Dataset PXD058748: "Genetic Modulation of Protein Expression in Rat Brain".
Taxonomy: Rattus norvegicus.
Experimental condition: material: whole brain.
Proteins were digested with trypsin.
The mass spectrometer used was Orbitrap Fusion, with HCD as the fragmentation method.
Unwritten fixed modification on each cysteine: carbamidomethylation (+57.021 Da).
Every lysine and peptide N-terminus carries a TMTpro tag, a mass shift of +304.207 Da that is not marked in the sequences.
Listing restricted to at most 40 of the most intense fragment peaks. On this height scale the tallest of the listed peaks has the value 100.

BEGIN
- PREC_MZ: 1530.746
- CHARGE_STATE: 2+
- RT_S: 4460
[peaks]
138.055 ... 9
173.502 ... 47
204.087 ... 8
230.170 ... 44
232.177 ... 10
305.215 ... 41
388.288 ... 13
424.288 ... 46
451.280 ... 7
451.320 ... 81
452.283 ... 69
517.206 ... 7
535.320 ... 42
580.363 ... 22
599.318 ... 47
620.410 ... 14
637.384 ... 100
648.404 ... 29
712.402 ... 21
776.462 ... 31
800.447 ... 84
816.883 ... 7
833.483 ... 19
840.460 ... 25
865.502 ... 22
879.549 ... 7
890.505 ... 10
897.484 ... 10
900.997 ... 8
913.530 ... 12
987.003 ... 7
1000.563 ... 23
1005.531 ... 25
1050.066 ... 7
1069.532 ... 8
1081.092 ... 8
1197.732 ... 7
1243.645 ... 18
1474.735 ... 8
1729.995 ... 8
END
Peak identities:
- y1, 451.320
- y2, 580.363
- y3, 637.384
- y4, 800.447
- y5, 913.530
- y6, 1000.563
- y9, 1243.645
- b1, 452.283
- b2, 599.318
- b3, 712.402
- b4, 840.460
- b5, 897.484
- b7, 1069.532
- b2-CH4SO, 535.320
- b3-CH4SO, 648.404
- b4-CH4SO, 776.462
- b5-CH4SO, 833.483
- b6-CH4SO, 890.505
- b7-CH4SO, 1005.531
- a1, 424.288
- intact tag, 305.215
Best hit: FM[+15.9949]IQGGDFSNQNGTGGESIYGEK
Match probability: 0.99
Formula: C120[13C]14H204N30[15N]4O45S; Calculated mass: 3059.4792 Da; Explained intensity: 75%; Backbone bonds with an ion: 13 of 22; Observed mass: 3059.477 Da; Order taken from the database: G6-D7, F8-T14, G15-E17